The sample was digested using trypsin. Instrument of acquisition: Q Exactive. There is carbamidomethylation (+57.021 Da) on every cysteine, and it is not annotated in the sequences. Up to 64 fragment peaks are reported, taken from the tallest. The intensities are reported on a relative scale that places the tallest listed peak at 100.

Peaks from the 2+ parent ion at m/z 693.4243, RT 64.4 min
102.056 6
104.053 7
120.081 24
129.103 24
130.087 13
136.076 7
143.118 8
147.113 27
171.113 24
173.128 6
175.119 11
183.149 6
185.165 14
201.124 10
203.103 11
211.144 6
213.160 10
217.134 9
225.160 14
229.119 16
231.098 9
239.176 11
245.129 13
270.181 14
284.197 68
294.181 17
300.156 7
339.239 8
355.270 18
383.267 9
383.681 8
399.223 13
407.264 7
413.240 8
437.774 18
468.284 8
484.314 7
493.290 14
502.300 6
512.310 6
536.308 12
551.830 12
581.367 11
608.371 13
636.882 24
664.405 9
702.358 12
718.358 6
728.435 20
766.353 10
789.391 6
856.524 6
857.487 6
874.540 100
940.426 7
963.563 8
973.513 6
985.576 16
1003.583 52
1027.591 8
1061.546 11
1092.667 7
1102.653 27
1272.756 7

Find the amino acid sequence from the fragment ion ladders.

Since the precursor at m/z 693.4243 has charge 2+, its neutral mass is 1384.834 Da.

From the C-terminus, the y series, with water plus one proton (19.018) as its origin:
y1 147.113: +128.095 = K
y2 294.181: +147.068 = F
y3 407.264: +113.083 = L/I
y4 536.308: +129.044 = E
y5 664.405: +128.097 = K
y7 874.540: +210.135 = possibly L/I + P
y8 1003.583: +129.043 = E
y9 1102.653: +99.070 = V
y11 1272.756: +170.103 = possibly A + V, or G + L/I
Final y -> MH+: 113.09 = L/I

b series, N-terminal end first, starting from the mass of a proton (1.007):
b2 171.113: +170.106 = possibly A + V, or G + L/I
b3 284.197: +113.084 = L/I
b4 383.267: +99.070 = V
b5 512.310: +129.043 = E
b(n) 1092.667: +580.357 = an unassigned stretch
Spacing between the final b ion and MH+ minus water: 275.16 = possibly F + K

The complement of y 1272.756 lies 57.02 from b 171.113: G

Combined: LGLVE{210.135}KELFK. These steps give only the mass of each gap. Leu and Ile weigh the same, so both are written L.

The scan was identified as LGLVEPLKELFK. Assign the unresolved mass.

210.135: PL, 210.137 by calculation
Total: 1384.833 Da calculated, 1384.834 Da from the precursor.

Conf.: 99%
Peak annotations: 147.11 -> y1, 294.18 -> y2, 407.26 -> y3, 536.31 -> y4, 664.41 -> y5, 874.54 -> y7, 437.77 -> y7++, 1003.58 -> y8, 502.30 -> y8++, 1102.65 -> y9, 551.83 -> y9++, 608.37 -> y10++, 1272.76 -> y11, 636.88 -> y11++, 171.11 -> b2, 284.20 -> b3, 383.27 -> b4, 512.31 -> b5, 1092.67 -> b10, 129.10 -> y1-H2O, 130.09 -> y1-NH3, 856.52 -> y7-H2O, 985.58 -> y8-H2O, 493.29 -> y8-H2O++, 143.12 -> a2, 355.27 -> a4, 484.31 -> a5, 183.15 -> int. PL-CO, 185.17 -> int. LV-CO, 201.12 -> int. VE-CO, 211.14 -> int. PL, 213.16 -> int. LV, 229.12 -> int. VE, 270.18 -> int. GLV, 339.24 -> int. PLK, 399.22 -> int. GLVE, 468.28 -> int. EPLK, 581.37 -> int. PLKEL, 728.44 -> int. PLKELF, 102.06 -> immonium E, 120.08 -> immonium F